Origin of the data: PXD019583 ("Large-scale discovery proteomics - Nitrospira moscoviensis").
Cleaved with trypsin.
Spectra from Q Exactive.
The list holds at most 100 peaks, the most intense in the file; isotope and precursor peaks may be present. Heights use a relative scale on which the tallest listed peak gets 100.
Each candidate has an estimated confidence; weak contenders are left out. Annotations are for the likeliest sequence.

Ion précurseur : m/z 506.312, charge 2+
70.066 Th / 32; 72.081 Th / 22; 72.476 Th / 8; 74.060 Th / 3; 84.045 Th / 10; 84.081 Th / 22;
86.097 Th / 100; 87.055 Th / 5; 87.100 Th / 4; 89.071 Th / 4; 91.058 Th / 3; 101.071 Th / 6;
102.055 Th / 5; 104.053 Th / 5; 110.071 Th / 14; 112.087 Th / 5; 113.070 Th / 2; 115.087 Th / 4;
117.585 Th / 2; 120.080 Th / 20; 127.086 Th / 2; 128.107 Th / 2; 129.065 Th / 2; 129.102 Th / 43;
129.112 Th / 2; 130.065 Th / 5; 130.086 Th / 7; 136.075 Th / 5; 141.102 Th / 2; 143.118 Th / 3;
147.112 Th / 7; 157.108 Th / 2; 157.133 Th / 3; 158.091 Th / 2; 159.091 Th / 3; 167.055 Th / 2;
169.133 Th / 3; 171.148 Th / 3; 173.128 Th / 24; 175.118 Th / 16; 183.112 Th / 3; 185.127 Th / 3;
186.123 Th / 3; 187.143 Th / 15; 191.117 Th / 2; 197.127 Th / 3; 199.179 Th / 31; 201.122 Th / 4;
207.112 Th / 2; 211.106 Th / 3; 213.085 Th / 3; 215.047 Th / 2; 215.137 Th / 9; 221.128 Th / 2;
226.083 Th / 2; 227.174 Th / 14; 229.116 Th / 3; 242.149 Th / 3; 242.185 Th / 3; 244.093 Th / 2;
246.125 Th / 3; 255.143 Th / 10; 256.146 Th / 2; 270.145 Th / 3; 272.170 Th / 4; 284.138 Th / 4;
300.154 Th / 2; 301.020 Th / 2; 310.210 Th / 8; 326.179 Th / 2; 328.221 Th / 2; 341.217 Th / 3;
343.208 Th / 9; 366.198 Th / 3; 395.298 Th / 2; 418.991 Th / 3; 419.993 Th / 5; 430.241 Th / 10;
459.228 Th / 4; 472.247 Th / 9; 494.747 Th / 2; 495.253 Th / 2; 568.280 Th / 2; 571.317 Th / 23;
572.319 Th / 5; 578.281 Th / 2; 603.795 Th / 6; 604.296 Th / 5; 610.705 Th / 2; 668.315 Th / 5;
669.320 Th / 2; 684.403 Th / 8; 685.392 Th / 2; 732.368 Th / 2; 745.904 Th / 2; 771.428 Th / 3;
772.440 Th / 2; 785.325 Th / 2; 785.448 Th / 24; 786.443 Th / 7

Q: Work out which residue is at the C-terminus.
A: Arginine [R].

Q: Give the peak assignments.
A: y1 (175.12), y2 (272.17), y3 (343.21), y4 (472.25), y5 (571.32), y6 (684.40), y7 (785.45), b2 (227.17), b3 (328.22), y1-H2O (157.11), y1-NH3 (158.09), y2-NH3 (255.14), y3-NH3 (326.18), b3-H2O (310.21), a2 (199.18), int LT-CO (187.14), int LT-H2O (197.13), int VE-CO (201.12), int VE-H2O (211.11), int LT (215.14), int VE (229.12), int VEA (300.15), P immonium (70.07), V immonium (72.08), T immonium (74.06), E-H2O immonium (84.05), L/I immonium (86.10), E immonium (102.06), R-NH3 immonium (112.09), R immonium (129.11), L/I immonium iso1 (87.10), y2-NH3 iso1 (256.15), y5 iso1 (572.32)

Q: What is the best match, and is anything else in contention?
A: LLTIVEAPR [almost certain]

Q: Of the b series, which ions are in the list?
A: b2 and b3.

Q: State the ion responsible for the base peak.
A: m/z: 86.097 | Ion: L/I immonium | Description: the immonium ion of leucine or isoleucine